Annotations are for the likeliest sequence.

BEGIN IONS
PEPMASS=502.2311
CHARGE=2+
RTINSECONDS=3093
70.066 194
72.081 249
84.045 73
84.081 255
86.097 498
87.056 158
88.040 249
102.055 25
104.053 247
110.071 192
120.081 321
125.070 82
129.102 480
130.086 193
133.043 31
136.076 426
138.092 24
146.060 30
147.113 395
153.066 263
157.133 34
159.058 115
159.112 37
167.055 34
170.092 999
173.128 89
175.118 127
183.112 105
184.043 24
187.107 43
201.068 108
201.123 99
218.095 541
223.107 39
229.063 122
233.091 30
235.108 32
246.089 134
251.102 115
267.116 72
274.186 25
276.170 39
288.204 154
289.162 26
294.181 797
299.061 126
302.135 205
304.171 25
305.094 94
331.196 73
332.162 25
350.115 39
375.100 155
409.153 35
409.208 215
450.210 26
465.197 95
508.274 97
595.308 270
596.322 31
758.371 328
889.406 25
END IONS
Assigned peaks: 147.113 (y1); 294.181 (y2); 409.208 (y3); 508.274 (y4); 595.308 (y5); 758.371 (y6); 889.406 (y7); 246.089 (b2); 409.153 (b3); 129.102 (y1-H2O); 130.086 (y1-NH3); 276.170 (y2-H2O); 229.063 (b2-NH3); 87.056 (a1); 218.095 (a2); 159.112 (internal-SV-CO); 187.107 (internal-SV); 223.107 (internal-YS-CO); 233.091 (internal-YS-H2O); 251.102 (internal-YS); 302.135 (internal-SVD); 465.197 (internal-YSVD); 72.081 (Imm-V); 84.081 (Imm-K-NH3); 88.040 (Imm-D); 104.053 (Imm-M); 120.081 (Imm-F); 136.076 (Imm-Y)
Candidate: NMYSVDFK
Reliability: 99%
Also possible: none in contention
Modifications: none
Theoretical neutral mass: 1002.4481 Da
Error: -0.4 ppm
Bonds covered: 7 of 7
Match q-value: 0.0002
From protein: Transglutaminase-like domain-containing protein (DPMN_165243, A0A9D4EVQ6)
Protein positions: 87-94
Species: Dreissena polymorpha
Neutral mass: 1002.448 Da
Residues whose order the peaks leave open: none

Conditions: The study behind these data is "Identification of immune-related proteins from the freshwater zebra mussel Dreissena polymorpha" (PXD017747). The sample derives from Dreissena polymorpha. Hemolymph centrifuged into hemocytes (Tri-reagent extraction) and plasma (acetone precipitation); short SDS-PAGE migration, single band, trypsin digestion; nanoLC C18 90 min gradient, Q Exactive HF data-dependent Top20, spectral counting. Enzymatic digestion was performed using trypsin. Instrument of acquisition: Q Exactive HF.